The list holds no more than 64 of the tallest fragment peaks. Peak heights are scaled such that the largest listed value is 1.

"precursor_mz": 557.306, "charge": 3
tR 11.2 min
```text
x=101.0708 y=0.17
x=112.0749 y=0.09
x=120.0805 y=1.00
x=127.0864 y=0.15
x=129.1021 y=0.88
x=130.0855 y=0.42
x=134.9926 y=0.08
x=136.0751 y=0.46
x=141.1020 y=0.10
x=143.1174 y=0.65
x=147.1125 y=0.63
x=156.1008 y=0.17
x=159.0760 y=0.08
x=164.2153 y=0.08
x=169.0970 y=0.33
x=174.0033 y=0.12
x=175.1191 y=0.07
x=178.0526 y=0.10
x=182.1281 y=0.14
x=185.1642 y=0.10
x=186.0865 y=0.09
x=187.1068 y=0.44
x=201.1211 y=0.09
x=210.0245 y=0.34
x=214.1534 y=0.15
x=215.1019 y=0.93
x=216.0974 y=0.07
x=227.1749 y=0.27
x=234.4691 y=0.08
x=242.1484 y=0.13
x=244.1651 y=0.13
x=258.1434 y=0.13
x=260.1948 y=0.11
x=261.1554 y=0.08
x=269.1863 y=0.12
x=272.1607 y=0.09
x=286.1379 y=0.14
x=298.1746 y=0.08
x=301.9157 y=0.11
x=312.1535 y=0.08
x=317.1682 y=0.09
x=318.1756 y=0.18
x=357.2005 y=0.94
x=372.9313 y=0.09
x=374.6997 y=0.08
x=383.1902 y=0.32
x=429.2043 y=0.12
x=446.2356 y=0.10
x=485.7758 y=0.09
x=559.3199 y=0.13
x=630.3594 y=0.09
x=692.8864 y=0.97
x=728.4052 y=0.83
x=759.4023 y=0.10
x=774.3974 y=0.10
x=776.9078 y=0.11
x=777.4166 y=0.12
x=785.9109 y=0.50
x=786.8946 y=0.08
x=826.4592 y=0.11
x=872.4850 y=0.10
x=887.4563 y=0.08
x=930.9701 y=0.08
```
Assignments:
| m/z | ion |
|---|---|
| 147.1125 | y1 |
| 261.1554 | y2 |
| 318.1756 | y3 |
| 446.2356 | y4 |
| 559.3199 | y5 |
| 630.3594 | y6 |
| 777.4166 | y7 |
| 692.8864 | y13^2 |
| 728.4052 | y14^2 |
| 785.9109 | y15^2 |
| 215.1019 | b2 |
| 286.1379 | b3 |
| 383.1902 | b4 |
| 129.1021 | y1-18 |
| 130.0855 | y1-17 |
| 429.2043 | y4-17 |
| 776.9078 | y15-18^2 |
| 187.1068 | a2 |
| 258.1434 | a3 |
| 141.1020 | AP-28 internal |
| 169.0970 | AP internal |
| 186.0865 | QG internal |
| 214.1534 | LQ-28 internal |
| 242.1484 | LQ internal |
| 101.0708 | imm. Q |
| 120.0805 | imm. F |
Peptide matches: {"VDAPSRPAVFALQGNK": "99%"}
Modifications: none
Elemental formula: C74H120N22O22
Calculated mass: 1668.8948 Da
Share of listed intensity explained: 61%
Species: Dictyostelium discoideum
Precursor neutral mass: 1668.896 Da
Order not shown by the fragments: S5-V9

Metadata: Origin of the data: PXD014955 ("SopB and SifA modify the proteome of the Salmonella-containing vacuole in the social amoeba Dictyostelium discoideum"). Species in the dataset: Dictyostelium discoideum and Salmonella enterica subsp. enterica serovar Typhimurium str. 14028S. Conditions of this sample: fraction: gel slice 5. The peptides result from digestion with trypsin. Acquired on Q Exactive with HCD.